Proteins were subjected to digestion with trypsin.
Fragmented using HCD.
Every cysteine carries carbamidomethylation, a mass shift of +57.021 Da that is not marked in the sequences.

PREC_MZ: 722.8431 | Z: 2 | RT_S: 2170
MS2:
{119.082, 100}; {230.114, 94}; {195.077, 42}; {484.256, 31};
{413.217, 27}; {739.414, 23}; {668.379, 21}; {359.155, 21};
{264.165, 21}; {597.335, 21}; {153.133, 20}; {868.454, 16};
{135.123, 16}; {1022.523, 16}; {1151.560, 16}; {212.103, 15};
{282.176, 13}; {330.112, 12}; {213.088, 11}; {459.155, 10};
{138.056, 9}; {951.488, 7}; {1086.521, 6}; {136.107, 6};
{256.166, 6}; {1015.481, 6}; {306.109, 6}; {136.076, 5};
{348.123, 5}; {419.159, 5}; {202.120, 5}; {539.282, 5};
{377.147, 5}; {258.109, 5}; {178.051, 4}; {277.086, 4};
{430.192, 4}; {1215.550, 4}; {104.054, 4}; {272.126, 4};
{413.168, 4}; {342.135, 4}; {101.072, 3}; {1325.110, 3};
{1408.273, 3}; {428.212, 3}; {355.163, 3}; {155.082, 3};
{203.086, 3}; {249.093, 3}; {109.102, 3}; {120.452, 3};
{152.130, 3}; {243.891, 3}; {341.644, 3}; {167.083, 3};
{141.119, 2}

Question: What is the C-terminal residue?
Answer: K = lysine.

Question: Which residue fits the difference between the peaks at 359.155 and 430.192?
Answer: Taking the difference yields 71.037, in agreement with alanine (A), residue mass 71.037.

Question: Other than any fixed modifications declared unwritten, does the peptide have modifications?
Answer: Yes, namely oxidation on M5 and a heavy SILAC label on K13.

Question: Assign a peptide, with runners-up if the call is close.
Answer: TQEAM(+15.99)EAALAMEK(+6.02) - confident

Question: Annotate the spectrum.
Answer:
101.072,immonium Q
104.054,immonium M
135.123,y1-H2O
136.107,y1-NH3
153.133,y1
202.120,a2
203.086,internal AM
212.103,b2-H2O
213.088,b2-NH3
230.114,b2
249.093,internal M(+15.99)E-CO
256.166,internal AAL
258.109,internal QE
264.165,y2-H2O
272.126,internal EAA
277.086,internal M(+15.99)E
282.176,y2
330.112,internal EAM(+15.99)-H2O
342.135,b3-NH3
348.123,internal EAM(+15.99)
359.155,b3
413.168,b4-NH3
413.217,y3
419.159,internal AM(+15.99)EA
430.192,b4
484.256,y4
597.335,y5
668.379,y6
739.414,y7
868.454,y8
951.488,y9-CH4SO
1015.481,y9
1022.523,y10-CH4SO
1086.521,y10
1215.550,y11